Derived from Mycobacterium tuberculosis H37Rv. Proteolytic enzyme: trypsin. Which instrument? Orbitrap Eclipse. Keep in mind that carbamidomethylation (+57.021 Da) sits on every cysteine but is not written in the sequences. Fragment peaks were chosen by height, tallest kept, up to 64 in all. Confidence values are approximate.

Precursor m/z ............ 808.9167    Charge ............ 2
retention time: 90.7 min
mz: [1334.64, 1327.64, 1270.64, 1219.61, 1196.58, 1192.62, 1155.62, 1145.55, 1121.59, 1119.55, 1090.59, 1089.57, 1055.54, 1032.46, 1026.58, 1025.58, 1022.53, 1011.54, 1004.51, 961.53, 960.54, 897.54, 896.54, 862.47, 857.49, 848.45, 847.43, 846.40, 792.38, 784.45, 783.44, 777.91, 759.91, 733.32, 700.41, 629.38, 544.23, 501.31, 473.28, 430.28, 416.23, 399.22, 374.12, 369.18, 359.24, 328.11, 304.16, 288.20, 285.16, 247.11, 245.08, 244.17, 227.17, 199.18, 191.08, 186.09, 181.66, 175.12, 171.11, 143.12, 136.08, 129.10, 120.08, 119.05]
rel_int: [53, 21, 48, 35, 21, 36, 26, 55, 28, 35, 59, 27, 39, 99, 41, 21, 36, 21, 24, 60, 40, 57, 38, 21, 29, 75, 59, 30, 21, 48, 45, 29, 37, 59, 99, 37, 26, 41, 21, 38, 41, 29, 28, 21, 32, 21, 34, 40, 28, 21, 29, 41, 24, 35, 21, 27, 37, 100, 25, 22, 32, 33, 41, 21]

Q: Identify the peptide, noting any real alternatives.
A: LGIDEELM(ox)AQAAAIR
Assignment confidence: near certain, 99%

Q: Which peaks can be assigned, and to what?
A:
175.12	y1
288.20	y2
359.24	y3
430.28	y4
501.31	y5
629.38	y6
700.41	y7
847.43	y8
960.54	y9
1089.57	y10
171.11	b2
399.22	b4
896.54	y9-64
1025.58	y10-64
143.12	a2
374.12	int(DEE)

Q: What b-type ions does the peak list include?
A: b2 and b4.